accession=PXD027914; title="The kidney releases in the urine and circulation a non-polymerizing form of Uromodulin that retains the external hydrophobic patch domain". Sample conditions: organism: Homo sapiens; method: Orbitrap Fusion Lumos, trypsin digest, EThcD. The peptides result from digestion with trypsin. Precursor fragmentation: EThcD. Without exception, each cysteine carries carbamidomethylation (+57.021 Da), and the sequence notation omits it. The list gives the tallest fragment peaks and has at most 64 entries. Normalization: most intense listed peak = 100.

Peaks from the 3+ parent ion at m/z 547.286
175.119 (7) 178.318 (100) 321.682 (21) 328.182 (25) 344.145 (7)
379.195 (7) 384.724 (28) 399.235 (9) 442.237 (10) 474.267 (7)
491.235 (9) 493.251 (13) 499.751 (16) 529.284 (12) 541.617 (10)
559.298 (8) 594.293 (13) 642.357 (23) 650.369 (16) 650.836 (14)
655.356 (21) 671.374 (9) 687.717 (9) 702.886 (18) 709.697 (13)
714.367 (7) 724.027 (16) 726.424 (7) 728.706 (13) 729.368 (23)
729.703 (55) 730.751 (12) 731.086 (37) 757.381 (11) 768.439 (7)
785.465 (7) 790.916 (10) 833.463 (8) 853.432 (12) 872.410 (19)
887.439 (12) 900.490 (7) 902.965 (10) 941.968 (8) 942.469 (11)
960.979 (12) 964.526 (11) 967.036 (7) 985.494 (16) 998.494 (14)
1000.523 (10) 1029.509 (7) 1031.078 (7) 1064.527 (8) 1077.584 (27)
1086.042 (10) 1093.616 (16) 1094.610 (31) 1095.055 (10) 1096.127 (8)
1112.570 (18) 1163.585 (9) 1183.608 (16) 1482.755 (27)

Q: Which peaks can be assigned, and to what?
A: y1 175.119; y6++ 321.682; b5++ 328.182; int. IDD 344.145; y7++ 379.195; b6++ 384.724; b7++ 442.237; y4 474.267; b8-NH3++ 491.235; y9++ 493.251; b8++ 499.751; z5 529.284; c4 559.298; y6 642.357; b5 655.356; c5-H 671.374; y7 757.381; b6 768.439; c6 785.465; y8 872.410; c7 900.490; y9 985.494; b8 998.494; c9 1112.570; c10 1183.608; c13 1482.755

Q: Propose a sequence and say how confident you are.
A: HYQIIIDDPAEVAR (confidence 99%)

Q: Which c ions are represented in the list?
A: c4, c6, c7, c9, c10 and c13.

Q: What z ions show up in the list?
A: z5.

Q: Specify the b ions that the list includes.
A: b5, b6, b7 and b8.

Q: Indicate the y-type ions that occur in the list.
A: y1, y4, y6, y7, y8 and y9.